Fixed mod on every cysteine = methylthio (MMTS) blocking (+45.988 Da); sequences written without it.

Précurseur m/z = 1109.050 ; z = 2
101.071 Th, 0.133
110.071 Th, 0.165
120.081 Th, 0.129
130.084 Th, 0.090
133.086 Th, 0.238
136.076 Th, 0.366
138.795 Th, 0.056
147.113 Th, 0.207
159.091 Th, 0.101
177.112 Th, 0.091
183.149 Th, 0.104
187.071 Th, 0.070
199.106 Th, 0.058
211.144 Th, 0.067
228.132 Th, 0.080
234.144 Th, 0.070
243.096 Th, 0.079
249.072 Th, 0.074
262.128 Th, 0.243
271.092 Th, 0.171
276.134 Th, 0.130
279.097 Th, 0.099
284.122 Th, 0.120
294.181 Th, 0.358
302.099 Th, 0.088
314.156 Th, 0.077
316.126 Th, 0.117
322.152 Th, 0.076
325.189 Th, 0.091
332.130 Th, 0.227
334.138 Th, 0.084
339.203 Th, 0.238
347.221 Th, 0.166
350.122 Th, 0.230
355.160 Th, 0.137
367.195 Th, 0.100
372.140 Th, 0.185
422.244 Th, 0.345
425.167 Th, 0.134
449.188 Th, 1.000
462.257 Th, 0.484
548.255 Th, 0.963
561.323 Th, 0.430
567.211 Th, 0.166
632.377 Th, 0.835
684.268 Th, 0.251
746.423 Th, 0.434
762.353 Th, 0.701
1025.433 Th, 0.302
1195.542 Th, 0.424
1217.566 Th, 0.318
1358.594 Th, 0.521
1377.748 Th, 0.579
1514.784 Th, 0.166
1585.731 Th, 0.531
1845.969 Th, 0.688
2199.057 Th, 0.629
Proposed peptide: [Delta:H(2)C(2)]-DETPFSHGQGLYINPIQFK
Chance of being right: 0.50
Neutral mass: 2216.085 Da
Matched peaks: immonium Q = 101.071, immonium H = 110.071, immonium F = 120.081, y1-17 = 130.084, immonium Y = 136.076, y1 = 147.113, int(PI-28) = 183.149, int(TP) = 199.106, int(PI) = 211.144, a2 = 243.096, b2 = 271.092, int(QF) = 276.134, y2 = 294.181, int(INP) = 325.189, int(PIQ) = 339.203, b3 = 372.140, y3 = 422.244, y5 = 632.377, y6 = 746.423, b9 = 1025.433, b11 = 1195.542, b12 = 1358.594, y12 = 1377.748, b14 = 1585.731, y16 = 1845.969

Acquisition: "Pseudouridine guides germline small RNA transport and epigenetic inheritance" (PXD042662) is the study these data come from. This one is from Arabidopsis thaliana. The sample: extract: anti-GFP immunoprecipitation. The proteins underwent trypsin digestion. Recorded on Orbitrap Exploris 480.